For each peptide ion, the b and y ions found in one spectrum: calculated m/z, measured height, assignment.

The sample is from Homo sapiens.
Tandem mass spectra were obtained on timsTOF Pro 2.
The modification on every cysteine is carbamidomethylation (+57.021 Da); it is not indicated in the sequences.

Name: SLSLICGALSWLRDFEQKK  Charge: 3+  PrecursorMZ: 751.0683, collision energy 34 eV
288.1554	55 "b3"
401.2395	52 "b4"
403.2664	5 "y3"
514.3235	29 "b5"
668.8541	47 "y10^2"
679.3774	35 "y5"
725.3961	47 "y11^2"
760.9146	56 "y12^2"
789.4254	61 "y13^2"
794.4043	33 "y6"
802.4128	60 "b8"
860.4480	62 "b15^2"
869.4407	88 "y14^2"
924.9693	20 "b16^2"
925.9827	29 "y15^2"
982.5248	35 "y16^2"
1026.0408	100 "y17^2"

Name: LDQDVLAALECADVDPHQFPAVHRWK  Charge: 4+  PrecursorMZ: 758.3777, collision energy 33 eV
472.2038	35 "b4"
520.7931	34 "y8^2"
571.2722	70 "b5"
684.3563	45 "b6"
701.8782	65 "y11^2"
725.4205	32 "y5"
755.3934	38 "b7"
759.3917	100 "y12^2"
826.4305	27 "b8"
866.4393	54 "y14^2"
893.5104	25 "y7"
901.9579	70 "y15^2"
939.5146	63 "b9"
981.9732	53 "y16^2"
1040.5789	37 "y8"
1046.4945	75 "y17^2"
1068.5571	54 "b10"
1103.0365	53 "y18^2"
1138.5551	72 "y19^2"
1168.6375	6 "y9"
1230.6157	38 "y21^2"

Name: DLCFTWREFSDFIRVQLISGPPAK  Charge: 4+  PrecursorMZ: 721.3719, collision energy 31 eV
389.1489	99 "b3"
412.2554	82 "y4"
556.3090	58 "y6"
628.2819	8 "b9^2"
637.2650	64 "b5"
669.3930	69 "y7"
713.4324	77 "y13^2"
770.9459	100 "y14^2"
782.4771	44 "y8"
814.4620	91 "y15^2"
937.4382	17 "b14^2"
1030.5680	20 "y18^2"

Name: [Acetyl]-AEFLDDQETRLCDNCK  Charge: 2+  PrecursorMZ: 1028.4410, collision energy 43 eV
390.1660	100 "b3"
503.2500	60 "b4"
536.2133	40 "y4"
733.3039	48 "b6"
1323.5780	81 "y10"

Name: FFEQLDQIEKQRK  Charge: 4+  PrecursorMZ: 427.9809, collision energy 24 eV
295.1441	75 "b2"
303.2139	70 "y2"
344.7086	95 "y5^2"
424.1867	65 "b3"
431.2725	35 "y3"
465.2800	100 "y7^2"
522.7935	67 "y8^2"
552.2453	77 "b4"
559.3674	42 "y4"
643.3647	46 "y10^2"
665.3293	36 "b5"
688.4100	78 "y5"
707.8860	57 "y11^2"
801.4941	52 "y6"
1044.5796	28 "y8"